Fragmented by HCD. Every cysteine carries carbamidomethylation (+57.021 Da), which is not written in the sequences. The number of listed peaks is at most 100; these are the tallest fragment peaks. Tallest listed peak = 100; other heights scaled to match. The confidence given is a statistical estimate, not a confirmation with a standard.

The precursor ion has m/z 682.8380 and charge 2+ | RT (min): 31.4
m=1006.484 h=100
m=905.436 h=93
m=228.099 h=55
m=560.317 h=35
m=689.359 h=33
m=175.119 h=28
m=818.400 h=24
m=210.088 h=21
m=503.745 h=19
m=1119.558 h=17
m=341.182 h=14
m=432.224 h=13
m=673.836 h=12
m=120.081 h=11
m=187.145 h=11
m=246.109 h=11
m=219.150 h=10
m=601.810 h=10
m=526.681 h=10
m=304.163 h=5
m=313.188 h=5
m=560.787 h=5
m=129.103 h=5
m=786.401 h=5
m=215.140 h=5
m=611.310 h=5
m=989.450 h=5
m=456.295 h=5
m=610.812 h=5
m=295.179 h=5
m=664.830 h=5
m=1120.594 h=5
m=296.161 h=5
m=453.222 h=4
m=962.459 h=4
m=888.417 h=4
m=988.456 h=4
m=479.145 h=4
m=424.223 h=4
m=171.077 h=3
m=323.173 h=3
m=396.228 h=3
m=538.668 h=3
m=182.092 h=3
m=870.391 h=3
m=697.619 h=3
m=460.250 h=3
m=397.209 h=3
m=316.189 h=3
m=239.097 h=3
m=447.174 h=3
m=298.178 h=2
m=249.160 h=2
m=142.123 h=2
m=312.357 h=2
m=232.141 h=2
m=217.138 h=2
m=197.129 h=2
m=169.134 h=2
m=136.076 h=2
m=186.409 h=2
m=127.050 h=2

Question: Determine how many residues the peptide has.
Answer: 12 residues long.

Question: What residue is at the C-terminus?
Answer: Arginine (R)

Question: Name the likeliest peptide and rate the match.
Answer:
* GSTLTSEEKQER, 99%

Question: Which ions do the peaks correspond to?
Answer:
y1 +R 175.119
y2 +E 304.163
y3 +Q 432.224
y4 +K 560.317
y5 +E 689.359
y6 +E 818.400
y7 +S 905.436
y7^2 453.222
y8 +T 1006.484
y8^2 503.745
y9 +L 1119.558
y10^2 +T 610.812
b3 +GST 246.109
y8-NH3 989.450
y10-H2O^2 601.810
b2-H2O 127.050
b3-H2O 228.099
b4-H2O 341.182
prec-H2O^2 673.836
TL-CO internal 187.145
TL-H2O internal 197.129
TL internal 215.140
TLT-H2O internal 298.178
TLT internal 316.189
TSEE internal 447.174
y10^2+i 611.310

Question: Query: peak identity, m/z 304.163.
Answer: m/z 304.163: y2, the last 2 residues (ER), charge 1+.

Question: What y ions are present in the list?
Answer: y1, y2, y3, y4, y5, y6, y7, y8, y9 and y10.